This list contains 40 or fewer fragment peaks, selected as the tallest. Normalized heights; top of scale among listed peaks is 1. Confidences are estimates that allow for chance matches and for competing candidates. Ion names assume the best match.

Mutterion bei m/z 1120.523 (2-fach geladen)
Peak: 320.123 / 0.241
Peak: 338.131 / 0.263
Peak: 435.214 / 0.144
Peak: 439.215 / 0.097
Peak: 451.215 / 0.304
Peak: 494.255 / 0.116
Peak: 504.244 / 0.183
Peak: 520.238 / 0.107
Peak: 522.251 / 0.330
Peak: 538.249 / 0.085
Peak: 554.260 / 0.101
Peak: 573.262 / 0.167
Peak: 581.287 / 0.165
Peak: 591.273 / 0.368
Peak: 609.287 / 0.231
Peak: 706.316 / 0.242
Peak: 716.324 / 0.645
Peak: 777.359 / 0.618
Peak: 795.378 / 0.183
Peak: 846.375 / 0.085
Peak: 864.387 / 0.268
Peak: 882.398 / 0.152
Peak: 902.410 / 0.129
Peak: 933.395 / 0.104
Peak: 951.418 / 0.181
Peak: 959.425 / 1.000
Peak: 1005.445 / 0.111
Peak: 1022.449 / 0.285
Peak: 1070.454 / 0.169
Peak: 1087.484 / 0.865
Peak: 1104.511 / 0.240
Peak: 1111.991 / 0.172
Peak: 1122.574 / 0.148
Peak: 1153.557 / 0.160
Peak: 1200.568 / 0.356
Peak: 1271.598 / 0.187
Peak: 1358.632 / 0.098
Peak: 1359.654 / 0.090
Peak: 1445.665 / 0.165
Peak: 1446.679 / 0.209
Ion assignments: y3 (439.215), y5 (716.324), y6 (902.410), y7 (959.425), y8 (1087.484), y9 (1200.568), y10 (1271.598), y11 (1358.632), y12 (1445.665), b3 (338.131), b4 (451.215), b5 (522.251), b6 (609.287), b7 (795.378), b8 (882.398), b11 (1153.557), y8-NH3 (1070.454), b3-H2O (320.123), b5-H2O (504.244), b6-H2O (591.273), b7-H2O (777.359), b8-H2O (864.387), b9-H2O (951.418), b10-H2O (1022.449), prec-NH3++ (1111.991), y12 M+1 (1446.679)
Interpretation: SSYLASWSSAIQGWYNEYK
Estimated confidence: 0.99
Mods: none
Calculated mass: 2239.0222 Da
Backbone bonds with an ion: 13 of 18
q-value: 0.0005
Protein match: Cysteine-rich secretory protein 1 (Crisp1, Q03401)
Protein's organism: Mus musculus
Residues the ladder does not order: S1-Y3, Y15-N16, E17-K19

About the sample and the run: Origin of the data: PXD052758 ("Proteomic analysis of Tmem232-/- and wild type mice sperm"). The sample comes from Mus musculus. Conditions of this sample: material: sperm from caudal epididymis; time: 8 weeks old; multiplexed genotypes: Tmem232 knockout and wild type. Digestion of the proteins employed trypsin. Acquisition was done on timsTOF Pro. Charge deconvolution was applied to those fragments whose charge was readable.